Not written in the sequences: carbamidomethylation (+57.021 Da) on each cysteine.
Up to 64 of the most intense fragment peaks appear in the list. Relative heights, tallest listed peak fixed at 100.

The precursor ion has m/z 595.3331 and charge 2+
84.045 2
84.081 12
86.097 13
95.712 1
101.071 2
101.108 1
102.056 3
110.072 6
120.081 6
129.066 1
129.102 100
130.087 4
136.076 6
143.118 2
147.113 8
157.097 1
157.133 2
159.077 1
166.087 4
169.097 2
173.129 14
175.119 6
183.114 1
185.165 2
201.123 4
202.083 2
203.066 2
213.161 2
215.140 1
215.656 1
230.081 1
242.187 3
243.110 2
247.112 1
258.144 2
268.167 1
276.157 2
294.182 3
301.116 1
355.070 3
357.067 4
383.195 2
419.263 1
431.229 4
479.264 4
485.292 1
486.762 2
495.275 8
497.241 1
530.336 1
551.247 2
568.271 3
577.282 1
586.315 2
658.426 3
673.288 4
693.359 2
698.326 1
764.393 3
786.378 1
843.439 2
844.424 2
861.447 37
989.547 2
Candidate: SLKPAVDNAFK (firm, 99%)
Modified residues: none | Formula: C54H88N14O16 | Calculated monoisotopic mass: 1188.6503 Da | Precursor mass error: +1.2 ppm | Intensity explained: 73% | Cleavages seen: 7 of 10 | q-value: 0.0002 | From protein: Plant heme peroxidase family profile domain-containing protein (Esi_0064_0006, D8LR83)
Annotation: 147.11 [y1], 294.18 [y2], 479.26 [y4], 693.36 [y6], 764.39 [y7], 861.45 [y8], 431.23 [y8 2+], 989.55 [y9], 495.28 [y9 2+], 201.12 [b2], 129.10 [y1-H2O], 130.09 [y1-NH3], 843.44 [y8-H2O], 844.42 [y8-NH3], 486.76 [y9-NH3 2+], 183.11 [b2-H2O], 173.13 [a2], 268.17 [int. PAV], 301.12 [int. DNA], 383.20 [int. PAVD], 568.27 [int. PAVDNA], 84.08 [Imm-K-NH3], 86.10 [Imm-L/I], 101.11 [Imm-K], 120.08 [Imm-F]

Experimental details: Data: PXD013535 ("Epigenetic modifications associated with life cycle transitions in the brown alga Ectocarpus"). Biological source: Ectocarpus siliculosus. Sample details: strain: Ec32; material: histones from isolated nuclei; extract: acid-extracted histones, SDS-PAGE gel band, protease digest. Digestion protease: trypsin. Spectra were recorded on Q Exactive HF-X using HCD fragmentation.